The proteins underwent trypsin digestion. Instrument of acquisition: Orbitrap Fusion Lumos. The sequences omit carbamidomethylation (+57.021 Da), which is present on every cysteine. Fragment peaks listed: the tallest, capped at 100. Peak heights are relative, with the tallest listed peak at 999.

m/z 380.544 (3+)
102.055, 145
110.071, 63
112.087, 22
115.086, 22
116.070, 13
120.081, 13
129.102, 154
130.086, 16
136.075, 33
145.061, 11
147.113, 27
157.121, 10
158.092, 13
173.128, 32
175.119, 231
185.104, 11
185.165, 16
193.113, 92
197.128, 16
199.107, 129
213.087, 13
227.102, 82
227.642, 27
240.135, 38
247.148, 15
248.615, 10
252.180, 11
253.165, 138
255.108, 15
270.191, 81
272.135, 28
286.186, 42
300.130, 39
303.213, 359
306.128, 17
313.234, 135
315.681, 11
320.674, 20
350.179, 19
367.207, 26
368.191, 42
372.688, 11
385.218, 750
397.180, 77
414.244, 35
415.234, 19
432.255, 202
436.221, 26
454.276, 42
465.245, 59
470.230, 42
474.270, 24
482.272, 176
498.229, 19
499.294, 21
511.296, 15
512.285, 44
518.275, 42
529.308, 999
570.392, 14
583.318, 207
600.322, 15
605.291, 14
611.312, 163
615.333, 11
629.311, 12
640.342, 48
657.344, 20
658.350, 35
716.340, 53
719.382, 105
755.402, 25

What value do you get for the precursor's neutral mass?
1138.610 Da, which is the difference m/z − 1.00728 multiplied by 3.

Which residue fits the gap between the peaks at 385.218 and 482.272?
Between the peaks lies a gap of 97.054, matching proline (P), for which the residue mass is 97.053.

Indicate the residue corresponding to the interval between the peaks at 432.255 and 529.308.
Difference 97.053, in line with proline (P) (residue mass 97.053).

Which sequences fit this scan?
- LRDPEPEKR: 99%

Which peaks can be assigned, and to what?
| m/z | ion |
|---|---|
| 175.119 | y1 |
| 303.213 | y2 |
| 432.255 | y3 |
| 529.308 | y4 |
| 658.350 | y5 |
| 755.402 | y6 |
| 270.191 | b2 |
| 385.218 | b3 |
| 193.113 | b3^2+ |
| 482.272 | b4 |
| 611.312 | b5 |
| 158.092 | y1-NH3 |
| 286.186 | y2-NH3 |
| 414.244 | y3-H2O |
| 511.296 | y4-H2O |
| 512.285 | y4-NH3 |
| 640.342 | y5-H2O |
| 320.674 | y5-H2O^2+ |
| 252.180 | b2-H2O |
| 253.165 | b2-NH3 |
| 367.207 | b3-H2O |
| 368.191 | b3-NH3 |
| 465.245 | b4-NH3 |
| 454.276 | a4 |
| 583.318 | a5 |
| 199.107 | internal PE-CO |
| 213.087 | internal DP |
| 227.102 | internal PE |
| 272.135 | internal RD |
| 498.229 | internal RDPE |
| 102.055 | immonium E |
| 112.087 | immonium R-NH3 |